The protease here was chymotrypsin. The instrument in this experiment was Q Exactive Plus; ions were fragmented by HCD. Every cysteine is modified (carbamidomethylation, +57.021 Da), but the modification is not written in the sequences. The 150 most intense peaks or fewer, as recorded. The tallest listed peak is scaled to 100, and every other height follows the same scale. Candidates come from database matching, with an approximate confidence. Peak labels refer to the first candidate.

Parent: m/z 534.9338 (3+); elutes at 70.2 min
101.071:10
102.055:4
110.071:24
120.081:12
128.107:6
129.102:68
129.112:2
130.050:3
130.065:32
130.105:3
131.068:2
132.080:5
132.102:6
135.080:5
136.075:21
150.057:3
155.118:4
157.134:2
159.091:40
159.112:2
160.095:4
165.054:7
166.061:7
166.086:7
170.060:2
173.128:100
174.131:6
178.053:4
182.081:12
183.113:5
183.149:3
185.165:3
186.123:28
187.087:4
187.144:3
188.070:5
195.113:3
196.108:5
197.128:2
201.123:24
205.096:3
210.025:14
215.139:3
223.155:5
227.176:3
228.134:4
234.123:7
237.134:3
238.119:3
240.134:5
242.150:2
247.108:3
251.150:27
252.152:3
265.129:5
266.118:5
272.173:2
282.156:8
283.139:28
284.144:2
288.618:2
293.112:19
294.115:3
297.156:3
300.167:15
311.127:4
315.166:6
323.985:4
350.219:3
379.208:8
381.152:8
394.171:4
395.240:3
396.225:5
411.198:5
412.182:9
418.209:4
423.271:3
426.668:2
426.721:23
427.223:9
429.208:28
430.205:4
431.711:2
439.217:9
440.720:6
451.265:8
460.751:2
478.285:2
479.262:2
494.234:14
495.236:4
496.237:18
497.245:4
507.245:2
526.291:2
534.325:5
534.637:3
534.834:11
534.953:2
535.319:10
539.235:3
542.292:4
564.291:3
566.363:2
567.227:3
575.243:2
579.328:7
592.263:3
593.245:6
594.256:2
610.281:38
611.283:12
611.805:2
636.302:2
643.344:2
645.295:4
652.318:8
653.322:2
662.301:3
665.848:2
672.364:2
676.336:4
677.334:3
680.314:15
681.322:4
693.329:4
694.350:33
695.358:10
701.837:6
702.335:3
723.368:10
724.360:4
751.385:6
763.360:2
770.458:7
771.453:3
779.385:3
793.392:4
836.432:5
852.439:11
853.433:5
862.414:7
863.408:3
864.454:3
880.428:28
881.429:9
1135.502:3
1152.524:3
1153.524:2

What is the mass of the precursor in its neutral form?
1601.780 Da [(m/z − 1.00728) × 3].

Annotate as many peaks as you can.
182.081 [y1 +Y], 311.127 [y2 +E], 439.217 [y3 +K], 496.237 [y4 +G], 610.281 [y5 +N], 723.368 [y6 +L], 1152.524 [y9 +QDW], 645.295 [y10 2+ +H], 701.837 [y11 2+ +L], 751.385 [y12 2+ +V], 201.123 [b2 +TV], 451.265 [b4 +LH], 579.328 [b5 +Q], 694.350 [b6 +D], 880.428 [b7 +W], 440.720 [b7 2+], 293.112 [y2-H2O], 592.263 [y5-H2O], 593.245 [y5-NH3], 1135.502 [y9-NH3], 636.302 [y10-H2O 2+], 693.329 [y11-NH3 2+], 183.113 [b2-H2O], 676.336 [b6-H2O], 862.414 [b7-H2O], 431.711 [b7-H2O 2+], 173.128 [a2], 423.271 [a4], 852.439 [a7], 186.123 [int(GK)], 223.155 [int(LH-CO)], 228.134 [int(LN)], 251.150 [int(LH)], 297.156 [int(GKE-H2O)], 300.167 [int(NGK)], 315.166 [int(GKE)], 350.219 [int(VLH)], 379.208 [int(LHQ)], 381.152 [int(HQD)], 429.208 [int(NGKE)], 494.234 [int(LHQD)], 567.227 [int(HQDW)], 101.071 [immonium Q], 102.055 [immonium E], 110.071 [immonium H], 136.075 [immonium Y], 159.091 [immonium W], 160.095 [immonium W 13C], 174.131 [a2 13C], 252.152 [int(LH) 13C], 294.115 [y2-H2O 13C], 495.236 [int(LHQD) 13C], 497.245 [y4 13C], 611.283 [y5 13C], 677.334 [b6-H2O 13C], 695.358 [b6 13C], 702.335 [y11 2+ 13C], 881.429 [b7 13C], 1153.524 [y9 13C]

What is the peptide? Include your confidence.
TVLHQDWLNGKEY - 99%

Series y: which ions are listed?
y1, y2, y3, y4, y5, y6, y9, y10, y11 and y12.